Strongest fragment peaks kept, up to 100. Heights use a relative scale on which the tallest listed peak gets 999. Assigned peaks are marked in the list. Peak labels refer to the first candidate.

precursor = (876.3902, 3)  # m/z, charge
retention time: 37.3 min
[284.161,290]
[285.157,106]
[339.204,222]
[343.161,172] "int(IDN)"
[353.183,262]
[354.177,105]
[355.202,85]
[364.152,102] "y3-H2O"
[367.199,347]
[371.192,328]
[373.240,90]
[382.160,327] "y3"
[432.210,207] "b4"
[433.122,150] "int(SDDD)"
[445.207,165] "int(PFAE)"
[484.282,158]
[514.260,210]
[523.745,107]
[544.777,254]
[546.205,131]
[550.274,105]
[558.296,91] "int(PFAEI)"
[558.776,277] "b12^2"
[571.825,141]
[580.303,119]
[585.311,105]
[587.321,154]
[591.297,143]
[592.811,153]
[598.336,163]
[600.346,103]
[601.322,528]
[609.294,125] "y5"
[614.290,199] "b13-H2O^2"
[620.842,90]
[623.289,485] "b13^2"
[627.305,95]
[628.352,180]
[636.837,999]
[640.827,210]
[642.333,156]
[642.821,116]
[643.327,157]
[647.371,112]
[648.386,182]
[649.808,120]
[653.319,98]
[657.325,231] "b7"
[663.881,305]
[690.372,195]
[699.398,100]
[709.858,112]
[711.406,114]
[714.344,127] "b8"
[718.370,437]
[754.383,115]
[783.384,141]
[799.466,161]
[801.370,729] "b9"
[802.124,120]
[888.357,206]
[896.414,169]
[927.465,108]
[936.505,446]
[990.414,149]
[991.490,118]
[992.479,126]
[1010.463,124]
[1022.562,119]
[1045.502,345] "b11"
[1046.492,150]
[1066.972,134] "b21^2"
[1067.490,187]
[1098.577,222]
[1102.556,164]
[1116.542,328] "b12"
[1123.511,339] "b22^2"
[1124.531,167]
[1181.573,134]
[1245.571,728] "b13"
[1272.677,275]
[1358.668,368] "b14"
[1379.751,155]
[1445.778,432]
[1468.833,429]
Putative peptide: KTDSPGAGSPFAEISDDDIDNLFSE
P(correct): 90%
PTMs: none | Chemical formula: C112H167N27O46 | Calculated mass: 2626.1559 Da | Precursor mass error: -2.7 ppm | Matched intensity: 31% | Bonds covered: 11 of 24 | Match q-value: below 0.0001 | Protein match: Gliding motility protein MglB (mglB, Q1DB03) | Residues: 135-159 | Taxon: Myxococcus xanthus

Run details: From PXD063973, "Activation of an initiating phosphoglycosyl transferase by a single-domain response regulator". The material is from Myxococcus xanthus DK 1622. Experimental condition: strain: DK1622 background; material: cells. Digestion enzyme: trypsin. Spectra were acquired by HCD fragmentation; the instrument was Orbitrap Exploris 480.